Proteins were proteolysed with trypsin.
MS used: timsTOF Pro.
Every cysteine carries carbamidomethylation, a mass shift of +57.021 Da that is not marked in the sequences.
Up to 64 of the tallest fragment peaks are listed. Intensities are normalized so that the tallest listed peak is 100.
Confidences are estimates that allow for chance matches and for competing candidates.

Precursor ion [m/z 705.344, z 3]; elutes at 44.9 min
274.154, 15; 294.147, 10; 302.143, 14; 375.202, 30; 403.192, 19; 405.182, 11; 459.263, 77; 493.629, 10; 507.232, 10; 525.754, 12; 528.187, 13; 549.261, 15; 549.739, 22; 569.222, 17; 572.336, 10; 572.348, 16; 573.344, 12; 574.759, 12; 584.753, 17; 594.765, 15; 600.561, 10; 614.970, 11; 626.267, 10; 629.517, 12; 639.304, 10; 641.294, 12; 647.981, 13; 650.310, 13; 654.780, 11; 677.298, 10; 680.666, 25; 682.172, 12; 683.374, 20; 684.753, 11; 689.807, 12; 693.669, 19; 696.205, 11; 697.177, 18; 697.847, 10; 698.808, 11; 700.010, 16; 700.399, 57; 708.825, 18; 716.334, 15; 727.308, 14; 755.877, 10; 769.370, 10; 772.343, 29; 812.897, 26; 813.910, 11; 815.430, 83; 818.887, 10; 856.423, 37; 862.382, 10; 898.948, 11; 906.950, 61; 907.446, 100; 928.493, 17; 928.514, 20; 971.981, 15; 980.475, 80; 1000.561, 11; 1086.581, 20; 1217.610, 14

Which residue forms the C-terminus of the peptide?
R, that is, arginine.

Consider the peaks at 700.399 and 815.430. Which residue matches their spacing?
The interval measures 115.031 and matches aspartate (D), residue mass 115.027.

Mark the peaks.
459.263 = y4, 572.348 = y5 +I, 700.399 = y6 +Q, 815.430 = y7 +D, 928.514 = y8 +L, 1086.581 = y10 +SA, 1217.610 = y11 +M, 755.877 = y14^2 +VGH, 812.897 = y15^2 +N, 856.423 = y16^2 +S, 906.950 = y17^2 +T, 980.475 = y18^2 +F, 302.143 = b3 +GPF, 403.192 = b4 +T, 650.310 = b13^2, 683.374 = y6-NH3, 697.847 = y13-NH3^2, 971.981 = y18-NH3^2, 549.739 = b11-NH3^2, 584.753 = b12-H2O^2, 641.294 = b13-H2O^2, 698.808 = b14-H2O^2, 274.154 = a3, 375.202 = a4, 907.446 = y17^2 iso1

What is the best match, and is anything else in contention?
GPFTSNVGHMSALDQIGQVR (99%)

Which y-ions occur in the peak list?
y4, y5, y6, y7, y8, y10, y11, y14, y15, y16, y17 and y18.

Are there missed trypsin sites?
Missed sites: 0.